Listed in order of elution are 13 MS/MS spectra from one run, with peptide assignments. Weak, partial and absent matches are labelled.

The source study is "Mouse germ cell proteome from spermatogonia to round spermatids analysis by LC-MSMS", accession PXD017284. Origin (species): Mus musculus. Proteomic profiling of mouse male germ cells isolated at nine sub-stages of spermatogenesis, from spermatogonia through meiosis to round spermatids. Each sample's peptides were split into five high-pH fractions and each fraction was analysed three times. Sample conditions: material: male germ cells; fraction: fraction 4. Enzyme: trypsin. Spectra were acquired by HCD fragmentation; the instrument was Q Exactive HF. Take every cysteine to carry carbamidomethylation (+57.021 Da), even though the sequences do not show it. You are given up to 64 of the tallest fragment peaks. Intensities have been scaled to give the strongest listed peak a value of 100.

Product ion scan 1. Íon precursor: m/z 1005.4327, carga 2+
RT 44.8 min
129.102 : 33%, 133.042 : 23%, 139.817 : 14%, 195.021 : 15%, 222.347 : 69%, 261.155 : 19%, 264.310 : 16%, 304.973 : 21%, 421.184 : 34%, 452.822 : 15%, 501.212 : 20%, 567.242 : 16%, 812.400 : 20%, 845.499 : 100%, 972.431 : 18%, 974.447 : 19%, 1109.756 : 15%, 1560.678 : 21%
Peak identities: 421.18 y3 | 129.10 y1-H2O | 133.04 immonium C(cam) | 812.40 b7 | 261.16 y2 | 972.43 b8
Candidate: RPVGSWECPVCCVCNK with an M+2 precursor
Match confidence: good, 90%
Share of listed intensity explained: 30%
Backbone bonds with an ion: 4 of 15
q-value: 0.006

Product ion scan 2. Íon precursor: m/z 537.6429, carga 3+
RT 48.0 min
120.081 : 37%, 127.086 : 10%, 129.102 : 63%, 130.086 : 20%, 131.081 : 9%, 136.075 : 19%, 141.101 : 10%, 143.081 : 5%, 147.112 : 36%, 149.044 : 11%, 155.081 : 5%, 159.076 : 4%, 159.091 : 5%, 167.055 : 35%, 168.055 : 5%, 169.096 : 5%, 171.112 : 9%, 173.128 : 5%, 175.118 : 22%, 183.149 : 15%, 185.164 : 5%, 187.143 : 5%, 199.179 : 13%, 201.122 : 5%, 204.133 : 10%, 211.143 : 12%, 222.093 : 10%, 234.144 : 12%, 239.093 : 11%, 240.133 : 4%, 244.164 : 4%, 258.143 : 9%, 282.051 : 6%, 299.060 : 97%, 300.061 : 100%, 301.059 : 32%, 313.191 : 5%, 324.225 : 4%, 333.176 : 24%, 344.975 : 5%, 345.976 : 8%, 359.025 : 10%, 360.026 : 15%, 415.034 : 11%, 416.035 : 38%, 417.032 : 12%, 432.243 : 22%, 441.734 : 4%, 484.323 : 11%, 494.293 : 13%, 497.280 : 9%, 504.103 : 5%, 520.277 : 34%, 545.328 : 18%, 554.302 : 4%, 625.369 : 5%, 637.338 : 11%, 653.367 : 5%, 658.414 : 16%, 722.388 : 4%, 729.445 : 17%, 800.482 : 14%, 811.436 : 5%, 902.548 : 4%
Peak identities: 129.10 y1-H2O | 147.11 y1 | 333.18 y3 | 432.24 y4 | 130.09 y1-NH3 | 545.33 y5 | 729.45 y7 | 658.41 y6 | 800.48 y8 | 258.14 y2-H2O | 497.28 b4 | 811.44 b8 | 653.37 b6 | 722.39 b7-H2O | 554.30 b5
Candidate: KRPN[Deamidated]GVSAAALLVGEK
Match confidence: firm, 98%
Share of listed intensity explained: 26%
Backbone bonds with an ion: 10 of 15
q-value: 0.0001

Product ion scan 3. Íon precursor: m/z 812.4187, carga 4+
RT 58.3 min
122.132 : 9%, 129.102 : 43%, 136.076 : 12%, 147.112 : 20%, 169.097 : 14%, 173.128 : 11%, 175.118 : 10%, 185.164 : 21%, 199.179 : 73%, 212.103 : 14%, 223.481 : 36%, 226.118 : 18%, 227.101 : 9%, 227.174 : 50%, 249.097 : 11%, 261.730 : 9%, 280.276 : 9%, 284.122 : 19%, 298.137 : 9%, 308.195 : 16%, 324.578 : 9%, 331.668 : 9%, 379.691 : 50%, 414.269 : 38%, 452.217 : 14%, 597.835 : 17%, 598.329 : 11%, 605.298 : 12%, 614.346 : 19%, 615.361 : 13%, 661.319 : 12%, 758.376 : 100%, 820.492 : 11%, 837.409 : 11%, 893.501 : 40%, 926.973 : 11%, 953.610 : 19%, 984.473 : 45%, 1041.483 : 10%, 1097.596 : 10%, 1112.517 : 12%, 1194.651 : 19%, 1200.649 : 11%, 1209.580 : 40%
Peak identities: 758.38 y7 | 379.69 y7++ | 984.47 y9 | 893.50 b8 | 1209.58 y12 | 284.12 internal-GPE | 226.12 internal-PAG | 308.20 internal-PPL | 661.32 y6 | 605.30 y12++ | 1112.52 y11 | 926.97 b18++ | 1041.48 y10 | 175.12 y1
Candidate: KHIAPAFQPPLPPTDGNALAPAGPEPPSQSSR with an M+1 precursor
Match confidence: good, 90%
Share of listed intensity explained: 41%
Backbone bonds with an ion: 9 of 31
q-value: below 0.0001

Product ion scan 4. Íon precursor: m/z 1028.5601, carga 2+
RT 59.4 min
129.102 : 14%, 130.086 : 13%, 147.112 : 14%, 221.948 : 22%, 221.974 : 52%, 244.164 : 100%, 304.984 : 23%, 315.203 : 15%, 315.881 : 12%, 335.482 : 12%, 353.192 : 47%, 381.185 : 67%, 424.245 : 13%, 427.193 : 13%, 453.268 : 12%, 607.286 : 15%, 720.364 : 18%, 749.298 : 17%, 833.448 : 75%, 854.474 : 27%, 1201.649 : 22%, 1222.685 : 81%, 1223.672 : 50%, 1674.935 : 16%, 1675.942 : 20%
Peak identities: 244.16 y2 | 1222.69 y12 | 833.45 b8 | 381.19 b4 | 353.19 a4 | 854.47 y8 | 1201.65 b12 | 1675.94 y16 isotope | 720.36 b7 | 1674.94 y16 | 607.29 b6 | 315.20 y3 | 147.11 y1 | 129.10 a2 | 427.19 internal-PSQN | 130.09 y1-NH3 | 453.27 internal-PELL
Candidate: VGSHPELLPSIAPSQNLAPK with an M+1 precursor
Match confidence: good, 90%
Share of listed intensity explained: 74%
Backbone bonds with an ion: 8 of 19
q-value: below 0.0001

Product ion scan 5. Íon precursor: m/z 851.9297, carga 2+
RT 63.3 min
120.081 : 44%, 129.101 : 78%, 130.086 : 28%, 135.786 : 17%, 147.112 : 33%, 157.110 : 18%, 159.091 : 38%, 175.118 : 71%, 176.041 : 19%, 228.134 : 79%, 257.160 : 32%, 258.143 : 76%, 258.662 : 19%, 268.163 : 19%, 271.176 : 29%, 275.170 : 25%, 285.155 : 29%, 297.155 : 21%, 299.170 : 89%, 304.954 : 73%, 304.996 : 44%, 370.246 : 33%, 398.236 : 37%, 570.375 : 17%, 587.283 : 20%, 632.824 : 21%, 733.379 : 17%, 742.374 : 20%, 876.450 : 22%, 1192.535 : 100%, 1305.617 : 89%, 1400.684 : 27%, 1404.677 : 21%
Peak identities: 1192.54 y11 | 299.17 b4 | 1305.62 y12 | 228.13 b3 | 129.10 y1-H2O | 258.14 y2-NH3 | 120.08 immonium F | 398.24 b5 | 147.11 y1 | 257.16 y2-H2O | 271.18 a4 | 285.16 internal-GGAV | 130.09 y1-NH3 | 275.17 y2 | 1404.68 y13
Candidate: LGGAVLSFSEATSSVQK plus a sodium ion in place of a proton (+21.982 Da), site not determined
Match confidence: tentative, 40%

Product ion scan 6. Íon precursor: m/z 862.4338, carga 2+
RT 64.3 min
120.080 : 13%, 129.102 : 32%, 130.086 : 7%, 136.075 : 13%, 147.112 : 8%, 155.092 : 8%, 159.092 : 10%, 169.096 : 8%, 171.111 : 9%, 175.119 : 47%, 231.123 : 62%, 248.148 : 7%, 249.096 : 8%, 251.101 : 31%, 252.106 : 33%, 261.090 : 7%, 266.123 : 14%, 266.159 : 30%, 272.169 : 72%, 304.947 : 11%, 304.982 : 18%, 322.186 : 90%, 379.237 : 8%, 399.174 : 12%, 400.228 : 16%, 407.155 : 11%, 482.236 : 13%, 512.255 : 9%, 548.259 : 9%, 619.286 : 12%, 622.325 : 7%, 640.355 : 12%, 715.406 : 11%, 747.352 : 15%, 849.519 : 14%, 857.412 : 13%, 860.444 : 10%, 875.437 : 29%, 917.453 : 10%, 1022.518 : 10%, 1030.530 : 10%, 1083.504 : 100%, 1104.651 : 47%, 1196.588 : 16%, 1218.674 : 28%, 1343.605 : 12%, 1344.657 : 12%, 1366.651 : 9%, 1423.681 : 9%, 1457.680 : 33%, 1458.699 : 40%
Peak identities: 1083.50 y9 | 322.19 y2 | 175.12 y1 | 266.16 b2 | 1196.59 y10 | 120.08 immonium F | 857.41 y7 | 640.36 b5 | 399.17 internal-HNF | 248.15 b2-H2O
Candidate: KHNFLPEAFTTDFR with an M+1 precursor
Match confidence: good, 85%
Share of listed intensity explained: 32%
Backbone bonds with an ion: 6 of 13
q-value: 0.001

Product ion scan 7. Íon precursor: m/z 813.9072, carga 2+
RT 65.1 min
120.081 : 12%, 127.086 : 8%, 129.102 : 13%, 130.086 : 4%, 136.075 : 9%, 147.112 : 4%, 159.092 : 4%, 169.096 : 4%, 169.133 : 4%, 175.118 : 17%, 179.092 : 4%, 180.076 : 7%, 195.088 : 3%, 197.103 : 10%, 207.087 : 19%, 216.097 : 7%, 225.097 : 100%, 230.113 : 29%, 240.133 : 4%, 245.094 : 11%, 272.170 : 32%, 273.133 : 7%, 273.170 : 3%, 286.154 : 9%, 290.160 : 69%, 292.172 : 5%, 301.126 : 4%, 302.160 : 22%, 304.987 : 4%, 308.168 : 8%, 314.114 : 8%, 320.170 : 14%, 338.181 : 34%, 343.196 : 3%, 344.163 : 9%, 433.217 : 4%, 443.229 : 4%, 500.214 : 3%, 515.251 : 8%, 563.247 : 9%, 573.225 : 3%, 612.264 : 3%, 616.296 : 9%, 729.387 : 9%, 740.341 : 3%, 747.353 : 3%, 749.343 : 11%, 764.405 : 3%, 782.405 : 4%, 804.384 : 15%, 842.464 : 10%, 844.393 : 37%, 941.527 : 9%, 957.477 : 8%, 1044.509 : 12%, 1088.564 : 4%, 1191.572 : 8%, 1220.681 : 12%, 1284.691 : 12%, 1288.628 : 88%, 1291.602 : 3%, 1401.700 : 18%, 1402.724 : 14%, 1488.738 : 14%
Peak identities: 225.10 b2 | 1288.63 y11 | 844.39 y7 | 338.18 b3 | 272.17 y2 | 207.09 b2-H2O | 1401.70 y12 | 175.12 y1 | 320.17 b3-H2O | 1488.74 y13 | 120.08 immonium F | 1044.51 y9 | 197.10 a2 | 957.48 y8 | 1191.57 y10 | 216.10 internal-SQ | 764.41 b7-H2O
Candidate: HSLPFSLPSQMEPR with an M+1 precursor
Match confidence: firm, 99%
Share of listed intensity explained: 51%
Backbone bonds with an ion: 9 of 13
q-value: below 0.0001

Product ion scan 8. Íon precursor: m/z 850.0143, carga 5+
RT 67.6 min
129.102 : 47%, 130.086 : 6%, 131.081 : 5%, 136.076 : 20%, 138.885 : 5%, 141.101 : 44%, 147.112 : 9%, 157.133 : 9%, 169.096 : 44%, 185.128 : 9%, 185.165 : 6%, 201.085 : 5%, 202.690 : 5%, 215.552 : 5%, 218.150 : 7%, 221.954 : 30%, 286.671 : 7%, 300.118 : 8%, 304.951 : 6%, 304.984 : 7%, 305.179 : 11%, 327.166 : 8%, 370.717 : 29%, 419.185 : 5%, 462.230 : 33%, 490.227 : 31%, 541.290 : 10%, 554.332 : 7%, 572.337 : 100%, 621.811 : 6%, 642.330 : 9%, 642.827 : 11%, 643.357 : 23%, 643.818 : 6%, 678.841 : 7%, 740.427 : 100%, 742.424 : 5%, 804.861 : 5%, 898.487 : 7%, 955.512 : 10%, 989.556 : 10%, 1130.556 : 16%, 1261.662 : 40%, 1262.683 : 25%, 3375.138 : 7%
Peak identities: 740.43 y8 | 572.34 y6 | 129.10 y1-H2O | 141.10 a2 | 169.10 b2 | 462.23 a5 | 490.23 b5 | 370.72 y8++ | 136.08 immonium Y | 305.18 y3 | 955.51 y11 | 157.13 internal-LA-CO | 147.11 y1 | 185.13 internal-LA | 327.17 b4 | 300.12 internal-PSD | 898.49 y10 | 554.33 y6-H2O | 286.67 y6++ | 621.81 y14++ | 130.09 y1-NH3 | 201.09 internal-EA
Candidate: APTGYPSDLKPVTWNQHQLAHLQQMCSEAGGTPAPGLTGK with an M+2 precursor
Match confidence: fair, 80%

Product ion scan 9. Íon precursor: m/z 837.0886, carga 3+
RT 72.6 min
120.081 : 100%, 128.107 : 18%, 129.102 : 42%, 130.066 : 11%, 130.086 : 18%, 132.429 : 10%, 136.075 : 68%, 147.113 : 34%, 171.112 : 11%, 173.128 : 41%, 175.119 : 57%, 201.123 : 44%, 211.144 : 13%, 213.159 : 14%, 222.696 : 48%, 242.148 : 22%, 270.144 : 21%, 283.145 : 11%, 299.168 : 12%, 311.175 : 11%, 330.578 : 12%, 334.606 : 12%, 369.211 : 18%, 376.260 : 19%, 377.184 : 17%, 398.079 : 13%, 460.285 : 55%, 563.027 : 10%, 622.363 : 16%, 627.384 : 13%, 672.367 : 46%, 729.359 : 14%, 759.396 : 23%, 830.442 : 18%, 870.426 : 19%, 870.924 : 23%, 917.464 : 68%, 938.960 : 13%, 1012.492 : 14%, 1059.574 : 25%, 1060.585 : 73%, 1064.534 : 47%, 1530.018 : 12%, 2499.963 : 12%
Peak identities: 120.08 immonium F | 917.46 y9 | 175.12 y1 | 460.29 y4 | 1064.53 y10 | 672.37 y6 | 201.12 b2 | 173.13 a2 | 759.40 y7 | 870.92 y16++ isotope | 270.14 b3-H2O | 870.43 y16++ | 830.44 y8 | 369.21 b4-H2O | 213.16 internal-LV | 1012.49 y18++ | 938.96 y17++
Candidate: VTSVVFHPSQELVFSASPDATIR, carrying a sodium ion in place of a proton (+21.982 Da) at an undetermined site
Match confidence: good, 90%

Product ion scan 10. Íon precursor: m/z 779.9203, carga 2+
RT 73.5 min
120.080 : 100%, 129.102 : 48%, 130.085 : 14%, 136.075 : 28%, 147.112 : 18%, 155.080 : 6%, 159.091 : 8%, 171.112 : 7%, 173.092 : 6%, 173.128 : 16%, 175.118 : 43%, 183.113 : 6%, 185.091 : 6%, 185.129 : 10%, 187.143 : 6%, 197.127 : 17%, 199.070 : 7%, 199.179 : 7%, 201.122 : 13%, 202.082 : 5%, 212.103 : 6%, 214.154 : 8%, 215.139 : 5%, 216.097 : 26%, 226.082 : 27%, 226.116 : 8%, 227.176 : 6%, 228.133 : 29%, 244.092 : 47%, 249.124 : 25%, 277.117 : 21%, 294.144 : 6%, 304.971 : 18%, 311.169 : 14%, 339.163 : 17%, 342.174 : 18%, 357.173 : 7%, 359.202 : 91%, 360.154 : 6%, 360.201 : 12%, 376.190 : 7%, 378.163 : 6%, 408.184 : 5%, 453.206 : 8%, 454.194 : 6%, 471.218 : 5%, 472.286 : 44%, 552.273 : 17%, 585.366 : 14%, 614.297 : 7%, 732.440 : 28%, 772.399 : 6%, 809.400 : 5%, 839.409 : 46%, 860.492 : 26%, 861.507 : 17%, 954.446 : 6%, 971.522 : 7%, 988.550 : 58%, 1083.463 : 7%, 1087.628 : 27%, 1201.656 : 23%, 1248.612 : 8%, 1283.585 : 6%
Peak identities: 120.08 immonium F | 359.20 y3 | 988.55 y8 | 244.09 b2 | 472.29 y4 | 175.12 y1 | 228.13 internal-NL | 732.44 y6 | 1087.63 y9 | 226.08 b2-H2O | 216.10 a2 | 860.49 y7 | 1201.66 y10 | 342.17 y3-NH3 | 552.27 b5-H2O | 339.16 b3-H2O | 585.37 y5 | 453.21 b4-H2O | 971.52 y8-NH3 | 357.17 b3 | 199.18 internal-IL-CO | 454.19 b4-NH3 | 227.18 internal-IL | 185.09 internal-PS | 471.22 b4
Candidate: ENLNVQQFILPSR with an M+1 precursor
Match confidence: firm, 99%
Share of listed intensity explained: 59%
Backbone bonds with an ion: 10 of 12
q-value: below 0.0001

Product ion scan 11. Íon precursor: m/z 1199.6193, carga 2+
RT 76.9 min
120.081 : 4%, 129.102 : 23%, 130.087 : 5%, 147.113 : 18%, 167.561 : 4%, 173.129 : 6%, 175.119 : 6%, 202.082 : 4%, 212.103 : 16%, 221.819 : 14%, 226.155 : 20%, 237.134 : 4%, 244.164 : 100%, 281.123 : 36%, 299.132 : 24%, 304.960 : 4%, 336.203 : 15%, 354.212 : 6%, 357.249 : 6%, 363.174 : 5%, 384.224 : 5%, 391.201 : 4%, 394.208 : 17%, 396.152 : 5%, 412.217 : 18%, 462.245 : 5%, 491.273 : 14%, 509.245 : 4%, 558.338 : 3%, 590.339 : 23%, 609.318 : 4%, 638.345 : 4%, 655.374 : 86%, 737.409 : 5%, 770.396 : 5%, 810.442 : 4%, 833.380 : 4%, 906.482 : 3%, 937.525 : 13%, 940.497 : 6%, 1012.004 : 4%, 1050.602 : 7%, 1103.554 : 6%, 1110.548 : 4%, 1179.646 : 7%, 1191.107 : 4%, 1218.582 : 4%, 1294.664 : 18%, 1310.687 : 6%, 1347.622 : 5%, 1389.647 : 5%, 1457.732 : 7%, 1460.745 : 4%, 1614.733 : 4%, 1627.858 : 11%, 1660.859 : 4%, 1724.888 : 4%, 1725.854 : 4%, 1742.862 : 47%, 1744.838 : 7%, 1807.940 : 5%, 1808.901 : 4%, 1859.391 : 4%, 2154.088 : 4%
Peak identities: 244.16 y2 | 655.37 y6 | 1742.86 b15 | 281.12 internal-PNS-H2O | 299.13 internal-PNS | 590.34 b5 | 129.10 y1-H2O | 226.16 b2 | 147.11 y1 | 1294.66 b11 | 412.22 internal-PNSI | 212.10 internal-PN | 336.20 b3-H2O | 491.27 b4 | 937.53 b8 | 1627.86 b14 | 1050.60 b9 | 1457.73 b12 | 1179.65 b10 | 1103.55 y10 | 354.21 b3 | 357.25 y3 | 940.50 y9 | 1807.94 y16 | 737.41 b6 | 130.09 y1-NH3 | 770.40 y7 | 363.17 internal-PQH | 462.25 internal-PQHV | 1347.62 y12 | 2154.09 b19 | 1218.58 y11 | 1725.85 b15-NH3 | 638.35 y6-NH3 | 1724.89 b15-H2O | 202.08 internal-NS | 120.08 immonium F | 1460.75 y13 | 1012.00 b18-H2O++ | 237.13 internal-HV | 1660.86 y15
Candidate: KPQHVFSILEDYGLDPNSIPK with an M+1 precursor
Match confidence: firm, 98%
Share of listed intensity explained: 83%
Backbone bonds with an ion: 15 of 20
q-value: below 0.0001

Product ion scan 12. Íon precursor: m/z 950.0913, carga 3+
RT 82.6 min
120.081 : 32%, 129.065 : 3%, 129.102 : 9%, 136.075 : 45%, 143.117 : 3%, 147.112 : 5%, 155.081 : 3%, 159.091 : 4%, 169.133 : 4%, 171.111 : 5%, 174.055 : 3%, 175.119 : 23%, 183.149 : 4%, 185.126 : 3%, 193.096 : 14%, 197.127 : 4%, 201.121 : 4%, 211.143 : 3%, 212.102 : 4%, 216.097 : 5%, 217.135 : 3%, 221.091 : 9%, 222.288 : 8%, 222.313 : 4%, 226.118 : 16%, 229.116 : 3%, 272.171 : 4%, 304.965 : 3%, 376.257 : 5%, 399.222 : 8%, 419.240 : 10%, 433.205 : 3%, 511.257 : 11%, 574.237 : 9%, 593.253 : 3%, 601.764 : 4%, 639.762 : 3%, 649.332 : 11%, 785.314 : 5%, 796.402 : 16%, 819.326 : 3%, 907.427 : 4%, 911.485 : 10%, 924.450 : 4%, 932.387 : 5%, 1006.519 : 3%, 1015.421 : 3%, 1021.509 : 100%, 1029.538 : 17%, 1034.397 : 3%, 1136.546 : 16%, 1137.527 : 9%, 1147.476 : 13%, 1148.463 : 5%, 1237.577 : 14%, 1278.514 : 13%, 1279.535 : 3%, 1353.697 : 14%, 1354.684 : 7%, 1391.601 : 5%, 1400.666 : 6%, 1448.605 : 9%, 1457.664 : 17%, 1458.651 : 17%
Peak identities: 1021.51 y8 | 136.08 immonium Y | 120.08 immonium F | 175.12 y1 | 1457.66 y12 | 1136.55 y9 | 796.40 y6 | 226.12 internal-PQ | 1237.58 y10 | 193.10 internal-GY-CO | 1278.51 b10 | 1147.48 b9 | 649.33 y5 | 511.26 y8++ | 419.24 y3 | 221.09 internal-GY | 1448.61 b12 | 574.24 b9++ | 1400.67 y11 | 785.31 b6 | 1391.60 b11 | 171.11 internal-LG | 932.39 b7 | 216.10 internal-TN | 201.12 a2 | 159.09 immonium W | 924.45 y7 | 907.43 y7-NH3 | 1015.42 b8-H2O | 639.76 b10++ | 229.12 b2 | 143.12 internal-LG-CO
Candidate: LDW[Dioxidation]SHNFTNMLGYTDPQFTELMR
Match confidence: good, 85%
Share of listed intensity explained: 71%
Backbone bonds with an ion: 15 of 22

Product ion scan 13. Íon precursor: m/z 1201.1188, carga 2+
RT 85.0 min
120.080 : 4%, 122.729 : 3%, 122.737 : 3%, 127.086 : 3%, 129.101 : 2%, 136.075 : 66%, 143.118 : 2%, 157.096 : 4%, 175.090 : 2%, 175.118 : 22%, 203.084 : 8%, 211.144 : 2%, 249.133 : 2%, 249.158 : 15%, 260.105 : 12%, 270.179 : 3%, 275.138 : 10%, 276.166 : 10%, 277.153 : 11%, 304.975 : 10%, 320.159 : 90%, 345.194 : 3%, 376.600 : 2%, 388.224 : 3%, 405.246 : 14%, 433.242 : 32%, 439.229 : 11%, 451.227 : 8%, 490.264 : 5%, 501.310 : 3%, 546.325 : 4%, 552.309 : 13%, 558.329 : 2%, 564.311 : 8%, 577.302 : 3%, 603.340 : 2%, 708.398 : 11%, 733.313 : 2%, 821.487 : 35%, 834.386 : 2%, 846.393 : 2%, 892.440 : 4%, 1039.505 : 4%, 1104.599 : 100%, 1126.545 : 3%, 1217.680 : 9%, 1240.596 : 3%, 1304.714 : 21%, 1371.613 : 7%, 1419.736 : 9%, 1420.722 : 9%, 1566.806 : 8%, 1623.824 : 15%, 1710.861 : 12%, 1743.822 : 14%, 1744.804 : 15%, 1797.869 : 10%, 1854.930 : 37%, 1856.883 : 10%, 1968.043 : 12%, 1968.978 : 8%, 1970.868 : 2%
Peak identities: 1104.60 y10 | 320.16 b3 | 136.08 immonium Y | 1854.93 y18 | 821.49 y7 | 433.24 b4 | 175.12 y1 | 1304.71 y12 | 249.16 internal-YI-CO | 1623.82 y15 | 405.25 a4 | 552.31 y4 | 1710.86 y16 | 439.23 y3 | 708.40 y6 | 277.15 internal-YI | 276.17 y2 | 1797.87 y17 | 1419.74 y13 | 1217.68 y11 | 1566.81 y14 | 157.10 b2 | 546.33 b5 | 120.08 immonium F | 270.18 internal-LGV | 129.10 a2 | 603.34 b6 | 211.14 internal-IP
Candidate: GVYIIGSSGFDSIPADLGVLYTR with an M+1 precursor
Match confidence: good, 90%
Share of listed intensity explained: 75%
Backbone bonds with an ion: 18 of 22